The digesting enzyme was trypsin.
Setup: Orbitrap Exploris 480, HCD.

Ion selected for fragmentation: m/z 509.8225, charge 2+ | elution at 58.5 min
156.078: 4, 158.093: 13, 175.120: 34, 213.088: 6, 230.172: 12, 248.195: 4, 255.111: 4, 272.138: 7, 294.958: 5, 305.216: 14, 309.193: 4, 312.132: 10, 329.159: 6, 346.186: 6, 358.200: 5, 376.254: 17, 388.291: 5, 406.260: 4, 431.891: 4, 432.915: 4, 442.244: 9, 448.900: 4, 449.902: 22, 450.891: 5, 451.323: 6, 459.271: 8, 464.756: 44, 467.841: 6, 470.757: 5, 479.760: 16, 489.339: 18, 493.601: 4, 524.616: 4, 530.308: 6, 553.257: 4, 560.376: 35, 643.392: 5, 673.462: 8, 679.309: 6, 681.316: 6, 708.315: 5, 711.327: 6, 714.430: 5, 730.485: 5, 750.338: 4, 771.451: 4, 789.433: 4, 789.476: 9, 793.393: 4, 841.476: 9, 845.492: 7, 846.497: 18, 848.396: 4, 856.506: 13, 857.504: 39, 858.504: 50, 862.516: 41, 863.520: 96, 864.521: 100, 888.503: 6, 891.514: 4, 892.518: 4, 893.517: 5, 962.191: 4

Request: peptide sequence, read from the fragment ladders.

With a charge of 2+, the precursor at m/z 509.8225 amounts to 1017.630 Da as a neutral molecule.

y series read C-terminus first; origin at water plus a proton (19.018):
y1 175.120: +156.102 = R
y3 346.186: +171.066 = tentatively G + N, order unknown
y4 459.271: +113.085 = L/I
y5 530.308: +71.037 = A
y6 643.392: +113.084 = L/I
From the last y ion to the whole peptide (MH+): 375.25 = A with the terminal +304.21

Take a proton (1.007) as the start and read the b series from the N-terminus:
b1 376.254: +375.247 = A with the terminal +304.21
b2 489.339: +113.085 = L/I
b3 560.376: +71.037 = A
b4 673.462: +113.086 = L/I
b5 730.485: +57.023 = G
Last b -> MH+ - H2O (whole peptide): 270.14 = tentatively N + R, order unknown

Given the precursor mass, the b ion at 730.485 and the y ion at 175.120 break bonds that are 114.04 apart: N

The matching peptide is [TMTpro]-ALALGNR; 1017.626 Da is its calculated mass. These steps cannot tell L from I.

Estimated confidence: 0.99
Peak labels: 175.120 = y1, 346.186 = y3, 459.271 = y4, 530.308 = y5, 643.392 = y6, 376.254 = b1, 489.339 = b2, 560.376 = b3, 673.462 = b4, 730.485 = b5, 158.093 = y1-NH3, 272.138 = y2-NH3, 329.159 = y3-NH3, 442.244 = y4-NH3, 305.216 = intact tag